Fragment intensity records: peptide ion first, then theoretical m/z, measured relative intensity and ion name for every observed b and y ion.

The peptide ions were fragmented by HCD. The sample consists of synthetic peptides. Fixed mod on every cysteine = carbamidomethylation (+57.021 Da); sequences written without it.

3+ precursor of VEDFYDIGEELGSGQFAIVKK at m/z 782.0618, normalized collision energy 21
- (147.113 42) <y1>
- (229.118 1000) <b2>
- (344.145 334) <b3>
- (374.276 32) <y3>
- (491.214 136) <b4>
- (638.867 25) <y12^2>
- (654.277 65) <b5>
- (731.899 208) <y14^2>
- (769.304 40) <b6>
- (788.441 132) <y15^2>
- (845.954 247) <y16^2>
- (927.486 309) <y17^2>
- (1001.020 143) <y18^2>
- (1034.599 49) <y10>
- (1058.533 604) <y19^2>
- (1123.055 111) <y20^2>

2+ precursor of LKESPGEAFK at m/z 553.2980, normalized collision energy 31
- (147.113 194) <y1>
- (242.186 251) <b2>
- (371.229 139) <b3>
- (496.756 545) <y9^2>
- (648.335 275) <y6>
- (735.367 426) <y7>
- (864.410 1000) <y8>

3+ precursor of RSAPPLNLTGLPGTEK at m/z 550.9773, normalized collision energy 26
- (206.619 133) <b4^2>
- (255.145 249) <b5^2>
- (266.142 38) <y5^2>
- (276.155 23) <y2>
- (311.687 88) <b6^2>
- (315.178 297) <b3>
- (368.709 271) <b7^2>
- (401.719 53) <y8^2>
- (412.230 243) <b4>
- (425.251 275) <b8^2>
- (434.225 9) <y4>
- (458.261 41) <y9^2>
- (475.775 168) <b9^2>
- (504.285 15) <b10^2>
- (509.283 8) <b5>
- (531.277 771) <y5>
- (560.827 14) <b11^2>
- (622.367 496) <b6>
- (644.361 111) <y6>
- (701.383 893) <y7>
- (736.410 1000) <b7>
- (802.430 859) <y8>
- (849.494 139) <b8>
- (915.515 157) <y9>
- (1007.563 88) <b10>
- (1029.557 111) <y10>
- (1142.642 11) <y11>

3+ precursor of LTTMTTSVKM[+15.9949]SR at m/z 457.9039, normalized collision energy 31
- (175.119 80) <y1>
- (205.097 493) <y3^2>
- (215.139 334) <b2>
- (262.151 75) <y2>
- (269.144 18) <y4^2>
- (318.679 24) <y5^2>
- (362.195 112) <y6^2>
- (409.186 153) <y3>
- (412.718 244) <y7^2>
- (463.242 745) <y8^2>
- (528.762 604) <y9^2>
- (537.281 303) <y4>
- (548.275 69) <b5>
- (579.286 1000) <y10^2>
- (599.296 46) <b11^2>
- (629.810 635) <y11^2>
- (636.350 169) <y5>
- (649.323 10) <b6>
- (723.382 351) <y6>
- (824.429 353) <y7>
- (925.477 453) <y8>
- (1056.518 96) <y9>

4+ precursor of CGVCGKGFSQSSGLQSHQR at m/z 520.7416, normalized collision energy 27
- (175.119 238) <y1>
- (218.059 264) <b2>
- (219.114 373) <y5^3>
- (303.178 67) <y2>
- (317.128 416) <b3>
- (440.236 119) <y3>
- (456.736 109) <y8^2>
- (500.252 457) <y9^2>
- (527.268 365) <y4>
- (535.269 387) <y15^3>
- (564.281 233) <y10^2>
- (588.613 1000) <y16^3>
- (607.797 114) <y11^2>
- (621.636 525) <y17^3>
- (640.643 498) <y18^3>
- (655.327 251) <y5>
- (709.842 284) <y13^2>

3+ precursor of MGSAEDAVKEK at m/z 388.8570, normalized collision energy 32
- (147.113 324) <y1>
- (189.069 202) <b2>
- (252.163 27) <y4^2>
- (276.101 56) <b3>
- (276.155 442) <y2>
- (287.682 118) <y5^2>
- (345.195 87) <y6^2>
- (347.138 36) <b4>
- (404.250 899) <y3>
- (409.716 110) <y7^2>
- (445.235 271) <y8^2>
- (488.751 96) <y9^2>
- (503.319 396) <y4>
- (517.262 153) <y10^2>
- (574.356 525) <y5>
- (591.208 31) <b6>
- (689.383 1000) <y6>
- (818.425 770) <y7>
- (889.463 301) <y8>

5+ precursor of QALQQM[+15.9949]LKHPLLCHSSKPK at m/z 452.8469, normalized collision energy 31
- (147.113 740) <y1>
- (200.103 88) <b2>
- (244.166 618) <y2>
- (313.187 190) <b3>
- (342.195 292) <y6^2>
- (389.550 1000) <y10^3>
- (422.211 295) <y7^2>
- (435.236 292) <y11^3>
- (459.293 282) <y4>
- (478.753 439) <y8^2>
- (479.263 556) <b8^2>
- (535.295 350) <y9^2>
- (546.325 569) <y5>
- (564.641 176) <y14^3>
- (583.821 778) <y10^2>
- (601.312 279) <b15^3>
- (607.327 369) <y15^3>
- (652.351 248) <y11^2>
- (652.861 139) <b11^2>
- (683.383 282) <y6>
- (705.371 138) <b18^3>
- (843.414 185) <y7>

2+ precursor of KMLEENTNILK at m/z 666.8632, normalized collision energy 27
- (147.113 396) <y1>
- (260.143 143) <b2>
- (260.197 259) <y2>
- (373.227 69) <b3>
- (480.726 62) <b8^2>
- (502.269 97) <b4>
- (537.268 54) <b9^2>
- (631.312 66) <b5>
- (702.414 120) <y6>
- (831.457 228) <y7>
- (1073.584 1000) <y9>
- (1186.614 305) <b10>
- (1204.624 649) <y10>

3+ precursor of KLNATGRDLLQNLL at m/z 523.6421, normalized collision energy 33
- (132.102 267) <y1>
- (242.186 33) <b2>
- (245.186 80) <y2>
- (264.661 3) <b5^2>
- (359.229 8) <y3>
- (371.222 5) <b7^2>
- (427.266 18) <b4>
- (428.735 62) <b8^2>
- (485.277 295) <b9^2>
- (528.314 75) <b5>
- (541.819 534) <b10^2>
- (605.849 634) <b11^2>
- (607.349 5) <y11^2>
- (662.870 1000) <b12^2>
- (719.412 69) <b13^2>
- (741.437 5) <b7>
- (856.464 13) <b8>
- (1082.632 40) <b10>
- (1210.690 12) <b11>
- (1324.733 6) <b12>

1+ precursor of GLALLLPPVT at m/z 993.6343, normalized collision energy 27
- (171.113 1) <b2>
- (219.134 3) <y2>
- (242.150 14) <b3>
- (316.187 22) <y3>
- (355.234 76) <b4>
- (413.239 1000) <y4>
- (468.318 235) <b5>
- (526.324 41) <y5>
- (581.402 110) <b6>
- (639.408 1) <y6>
- (678.455 19) <b7>
- (752.492 1) <y7>
- (775.508 2) <b8>
- (874.576 18) <b9>

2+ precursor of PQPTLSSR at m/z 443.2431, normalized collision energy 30
- (175.119 59) <y1>
- (226.119 458) <b2>
- (330.687 52) <y6^2>
- (349.183 25) <y3>
- (462.267 27) <y4>
- (563.315 29) <y5>
- (660.367 1000) <y6>
- (788.426 22) <y7>

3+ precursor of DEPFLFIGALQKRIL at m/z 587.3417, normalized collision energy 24
- (132.102 10) <y1>
- (245.077 282) <b2>
- (245.186 6) <y2>
- (342.130 16) <b3>
- (401.287 6) <y3>
- (421.285 3) <y7^2>
- (449.795 19) <y8^2>
- (489.198 10) <b4>
- (529.382 6) <y4>
- (579.872 136) <y10^2>
- (602.282 9) <b5>
- (636.414 166) <y11^2>
- (657.441 7) <y5>
- (709.948 129) <y12^2>
- (758.474 1000) <y13^2>
- (770.525 3) <y6>
- (898.583 10) <y8>
- (1011.667 4) <y9>
- (1158.736 2) <y10>